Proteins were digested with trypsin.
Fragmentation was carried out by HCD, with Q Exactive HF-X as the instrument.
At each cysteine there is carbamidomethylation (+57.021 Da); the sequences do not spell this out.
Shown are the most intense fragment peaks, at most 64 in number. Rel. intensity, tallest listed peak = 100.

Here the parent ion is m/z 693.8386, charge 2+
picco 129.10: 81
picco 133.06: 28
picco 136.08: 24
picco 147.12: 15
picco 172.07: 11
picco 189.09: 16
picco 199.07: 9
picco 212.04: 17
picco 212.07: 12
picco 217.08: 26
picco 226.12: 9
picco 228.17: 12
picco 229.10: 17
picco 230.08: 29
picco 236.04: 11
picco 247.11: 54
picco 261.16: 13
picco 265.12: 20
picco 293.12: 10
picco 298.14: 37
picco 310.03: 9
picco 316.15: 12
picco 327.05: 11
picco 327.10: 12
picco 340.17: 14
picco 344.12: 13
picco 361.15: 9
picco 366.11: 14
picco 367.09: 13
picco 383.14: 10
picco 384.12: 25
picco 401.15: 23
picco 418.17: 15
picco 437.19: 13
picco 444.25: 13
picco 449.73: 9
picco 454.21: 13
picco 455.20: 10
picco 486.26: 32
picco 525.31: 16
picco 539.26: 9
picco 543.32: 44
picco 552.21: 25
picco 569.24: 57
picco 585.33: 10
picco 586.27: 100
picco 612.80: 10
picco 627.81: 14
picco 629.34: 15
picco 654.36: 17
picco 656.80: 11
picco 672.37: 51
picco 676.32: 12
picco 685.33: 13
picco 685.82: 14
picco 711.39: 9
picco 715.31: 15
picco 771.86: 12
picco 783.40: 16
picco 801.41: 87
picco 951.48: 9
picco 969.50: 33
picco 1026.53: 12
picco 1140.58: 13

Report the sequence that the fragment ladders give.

A neutral mass of 1385.663 Da follows from the precursor at m/z 693.8386 with charge 2+.

y ions: C-terminus first, starting mass water plus a proton (19.018):
y1 133.06: +114.04 = N
y2 247.11: +114.05 = N
y3 361.15: +114.04 = N
y4 418.17: +57.02 = G
y6 586.27: +168.10 = a gap that could be A + P
y7 715.31: +129.04 = E
Delta mass, final y ion to intact peptide (MH+): 671.36 = a stretch that the mass alone does not identify

b ions in order from the N-terminus, measured from a proton (1.007):
b2 217.08: +216.07 = a gap that could be D + T, or E + S
b3 316.15: +99.07 = V
b4 444.25: +128.10 = K
b5 543.32: +99.07 = V
b6 672.37: +129.05 = E
b7 801.41: +129.04 = E
b9 969.50: +168.09 = a gap that could be A + P
b10 1026.53: +57.03 = G
b11 1140.58: +114.05 = N
From the end of the b ladder to the whole peptide (MH+, less water): 228.08 = a gap that could be M + P, or N + N

These steps get as far as <216.07>VKVEE<168.09>GNNN, leaving the gaps open.

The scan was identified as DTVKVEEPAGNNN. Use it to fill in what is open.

DT weighs 216.075, for the gap of 216.07.
PA weighs 168.090, for the gap of 168.09.
Total: 1385.642 Da calculated, 1385.663 Da from the precursor.

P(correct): 99%
Ions assigned:
586.27,y6
801.41,b7
569.24,y6-NH3
247.11,y2
672.37,b6
543.32,b5
298.14,b3-H2O
969.50,b9
486.26,internal KVEE
230.08,y2-NH3
133.06,y1
217.08,b2
401.15,y4-NH3
229.10,y2-H2O
654.36,b6-H2O
783.40,b7-H2O
189.09,a2
525.31,b5-H2O
418.17,y4
715.31,y7
340.17,internal PAGN
627.81,b12^2
454.21,internal PAGNN
685.33,p-NH3^2
1140.58,b11
444.25,b4
344.12,y3-NH3
228.17,internal VK
316.15,b3
1026.53,b10
172.07,internal GN
226.12,internal PAG
361.15,y3
951.48,b9-H2O
199.07,b2-H2O
449.73,b8^2